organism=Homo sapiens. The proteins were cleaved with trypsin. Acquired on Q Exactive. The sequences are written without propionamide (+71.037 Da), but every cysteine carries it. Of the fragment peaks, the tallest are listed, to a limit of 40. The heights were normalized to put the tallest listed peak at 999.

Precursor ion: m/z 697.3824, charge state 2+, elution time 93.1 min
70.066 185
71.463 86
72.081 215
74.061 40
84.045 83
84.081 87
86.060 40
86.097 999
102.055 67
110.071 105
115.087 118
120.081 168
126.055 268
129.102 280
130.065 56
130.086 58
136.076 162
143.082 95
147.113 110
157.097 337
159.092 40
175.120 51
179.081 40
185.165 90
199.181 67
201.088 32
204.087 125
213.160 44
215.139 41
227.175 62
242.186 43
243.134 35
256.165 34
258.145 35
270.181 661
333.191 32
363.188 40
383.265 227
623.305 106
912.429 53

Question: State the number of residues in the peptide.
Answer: Its length is 12 residues.

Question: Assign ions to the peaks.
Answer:
* 147.113 = y1
* 363.188 = y3
* 623.305 = y5
* 912.429 = y8
* 157.097 = b1
* 270.181 = b2
* 383.265 = b3
* 130.086 = y1-NH3
* 258.145 = y2-H2O
* 129.102 = a1
* 242.186 = a2
* 185.165 = internal-IV-CO
* 199.181 = internal-LI-CO
* 213.160 = internal-IV
* 227.175 = internal-LI
* 70.066 = Imm-P
* 72.081 = Imm-V
* 74.061 = Imm-T
* 84.045 = Imm-E-H2O
* 84.081 = Imm-K-NH3
* 86.097 = Imm-L/I
* 102.055 = Imm-E
* 136.076 = Imm-Y

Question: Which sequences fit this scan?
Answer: (+43.01)-LLIVSTTPYSEK - 0.90

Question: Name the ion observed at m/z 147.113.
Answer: Identity of m/z 147.113: y1 - the last residue (K), charge 1+.

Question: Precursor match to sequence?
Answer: The computed m/z is 697.3823; the error is therefore +0.1 ppm.

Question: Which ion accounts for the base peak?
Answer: That's Imm-L/I at m/z 86.097, in other words the immonium ion of leucine or isoleucine.

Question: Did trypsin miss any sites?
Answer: No missed sites.